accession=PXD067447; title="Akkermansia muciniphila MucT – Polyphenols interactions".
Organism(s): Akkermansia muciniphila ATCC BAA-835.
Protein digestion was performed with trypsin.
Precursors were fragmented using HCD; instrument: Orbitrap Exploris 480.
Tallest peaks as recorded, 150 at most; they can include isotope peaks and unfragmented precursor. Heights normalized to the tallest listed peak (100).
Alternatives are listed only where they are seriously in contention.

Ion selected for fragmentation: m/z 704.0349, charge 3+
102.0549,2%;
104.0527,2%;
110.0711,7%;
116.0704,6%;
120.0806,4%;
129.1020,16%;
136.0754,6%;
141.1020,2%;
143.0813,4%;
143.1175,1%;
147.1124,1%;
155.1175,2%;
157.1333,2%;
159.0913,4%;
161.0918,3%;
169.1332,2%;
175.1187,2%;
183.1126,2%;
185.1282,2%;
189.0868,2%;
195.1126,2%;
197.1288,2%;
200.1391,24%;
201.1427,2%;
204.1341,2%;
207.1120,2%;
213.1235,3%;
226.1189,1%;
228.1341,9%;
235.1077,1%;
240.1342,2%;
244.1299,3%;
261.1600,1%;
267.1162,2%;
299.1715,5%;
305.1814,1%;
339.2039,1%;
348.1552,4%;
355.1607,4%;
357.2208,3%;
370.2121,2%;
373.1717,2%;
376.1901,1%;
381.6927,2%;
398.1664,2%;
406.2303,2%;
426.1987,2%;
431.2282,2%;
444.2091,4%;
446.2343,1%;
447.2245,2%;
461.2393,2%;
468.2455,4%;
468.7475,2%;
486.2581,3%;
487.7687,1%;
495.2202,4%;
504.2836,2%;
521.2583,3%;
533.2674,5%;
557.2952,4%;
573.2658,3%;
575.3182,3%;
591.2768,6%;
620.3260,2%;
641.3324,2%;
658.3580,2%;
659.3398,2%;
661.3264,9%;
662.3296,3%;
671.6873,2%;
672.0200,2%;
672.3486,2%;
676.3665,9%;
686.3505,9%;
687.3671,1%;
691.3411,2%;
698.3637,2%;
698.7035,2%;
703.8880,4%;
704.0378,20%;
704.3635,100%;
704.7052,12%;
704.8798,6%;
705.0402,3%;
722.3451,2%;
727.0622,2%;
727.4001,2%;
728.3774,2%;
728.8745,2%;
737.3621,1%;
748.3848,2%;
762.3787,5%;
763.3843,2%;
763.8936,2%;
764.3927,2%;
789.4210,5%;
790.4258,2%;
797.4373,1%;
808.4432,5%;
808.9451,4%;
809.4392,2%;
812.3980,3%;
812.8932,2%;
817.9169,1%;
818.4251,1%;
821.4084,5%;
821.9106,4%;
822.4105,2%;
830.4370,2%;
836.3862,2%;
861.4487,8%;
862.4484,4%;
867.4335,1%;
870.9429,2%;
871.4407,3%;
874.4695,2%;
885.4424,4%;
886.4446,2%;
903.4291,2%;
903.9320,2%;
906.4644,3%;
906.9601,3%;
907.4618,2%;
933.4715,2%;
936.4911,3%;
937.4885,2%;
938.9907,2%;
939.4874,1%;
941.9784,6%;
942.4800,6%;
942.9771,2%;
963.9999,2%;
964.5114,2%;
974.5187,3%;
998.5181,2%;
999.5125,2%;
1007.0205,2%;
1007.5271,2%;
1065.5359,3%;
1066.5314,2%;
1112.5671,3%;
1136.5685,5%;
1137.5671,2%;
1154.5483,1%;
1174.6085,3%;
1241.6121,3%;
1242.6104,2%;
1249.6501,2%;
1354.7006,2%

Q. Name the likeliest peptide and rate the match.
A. NIAAVDATLENLHQVDTTGK
Confidence in the match: firm, 99%
Runners-up: none

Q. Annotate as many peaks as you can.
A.
200.1391  a2
129.1020  y1-18
228.1341  b2
110.0711  H immonium
942.4800  y18(2+) 13C
941.9784  y18(2+)
821.4084  y15(2+)
299.1715  b3
885.4424  y8
444.2091  internal QVDT
821.9106  y15(2+) 13C
906.9601  y17(2+) 13C
906.4644  y17(2+)
812.3980  y15-18(2+)
1241.6121  y11
871.4407  y16(2+) 13C
1112.5671  b11
521.2583  y5
870.9429  y16(2+)
764.3927  y14(2+) 13C
102.0549  E immonium
698.3637  prec-17(3+)
748.3848  y7
942.9771  y18(2+) 13C2
406.2303  y4
812.8932  y15-18(2+) 13C
620.3260  y6
763.8936  y14(2+)
886.4446  y8 13C
728.3774  y13(2+)
204.1341  y2
999.5125  b10 13C
370.2121  b4
998.5181  b10
201.1427  a2 13C
1354.7006  y12
1242.6104  y11 13C
907.4618  y17(2+) 13C2
822.4105  y15(2+) 13C2
728.8745  y13(2+) 13C
933.4715  y18-17(2+)
698.7035  prec-17(3+) 13C
867.4335  y8-18
305.1814  y3
147.1124  y1

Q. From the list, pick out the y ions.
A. y1, y2, y3, y4, y5, y6, y7, y8, y11, y12, y13, y14, y15, y16, y17 and y18.

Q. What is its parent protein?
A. Pyruvate flavodoxin/ferredoxin oxidoreductase domain protein (Amuc_0799, B2UQ98), residues 614 to 633.

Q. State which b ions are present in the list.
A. b2, b3, b4, b10 and b11.

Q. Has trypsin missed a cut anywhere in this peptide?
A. Zero missed sites.